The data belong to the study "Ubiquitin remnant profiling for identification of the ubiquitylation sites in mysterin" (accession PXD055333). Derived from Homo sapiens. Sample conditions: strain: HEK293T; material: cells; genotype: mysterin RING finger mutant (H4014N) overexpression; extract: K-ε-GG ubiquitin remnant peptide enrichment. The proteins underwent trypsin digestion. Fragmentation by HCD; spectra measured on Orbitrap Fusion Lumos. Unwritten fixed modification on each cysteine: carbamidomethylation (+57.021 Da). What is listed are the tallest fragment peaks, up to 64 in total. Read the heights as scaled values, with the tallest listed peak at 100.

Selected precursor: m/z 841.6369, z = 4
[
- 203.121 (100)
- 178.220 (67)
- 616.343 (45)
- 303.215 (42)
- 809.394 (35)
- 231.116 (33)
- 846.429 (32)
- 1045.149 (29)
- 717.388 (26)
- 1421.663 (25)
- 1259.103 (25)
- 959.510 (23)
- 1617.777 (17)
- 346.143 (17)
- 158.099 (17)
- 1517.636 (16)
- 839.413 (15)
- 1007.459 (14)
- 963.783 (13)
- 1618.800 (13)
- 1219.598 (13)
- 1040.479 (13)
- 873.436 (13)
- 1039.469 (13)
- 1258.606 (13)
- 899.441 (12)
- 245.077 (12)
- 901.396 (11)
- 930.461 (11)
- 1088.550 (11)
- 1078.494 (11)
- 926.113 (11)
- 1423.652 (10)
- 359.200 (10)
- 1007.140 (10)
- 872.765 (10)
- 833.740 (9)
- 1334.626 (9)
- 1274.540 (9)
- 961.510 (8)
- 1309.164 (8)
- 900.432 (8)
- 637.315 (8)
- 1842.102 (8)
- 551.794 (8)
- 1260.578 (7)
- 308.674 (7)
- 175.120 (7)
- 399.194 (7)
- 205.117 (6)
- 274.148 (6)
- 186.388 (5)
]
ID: MVDENCVGFDHTVK(+114.04)PVSDMELETPTDKR, very high
Mods: a diglycine remnant of ubiquitin on K14
Monoisotopic mass: 3362.5217 Da
Cleavages seen: 16 of 27
Protein match: Multifunctional protein CAD (CAD, P27708)
Location: 782-809
Protein's organism: Homo sapiens
Peak labels: 175.120 y1+ | 203.121 a2+ | 231.116 b2+ | 245.077 DE internal | 303.215 y2+ | 308.674 y5++ | 346.143 b3+ | 359.200 y6++ | 616.343 y5+ | 717.388 y6+ | 809.394 y14++ | 839.413 y21+++ | 846.429 y7+ | 930.461 y15++ | 959.510 y8+ | 963.783 y24+++ | 1045.149 y26+++ | 1088.550 y9+ | 1219.598 y10+ | 1258.606 y21++ | 1259.103 y21++ isotope | 1334.626 y11+ | 1421.663 y12+ | 1617.777 y14+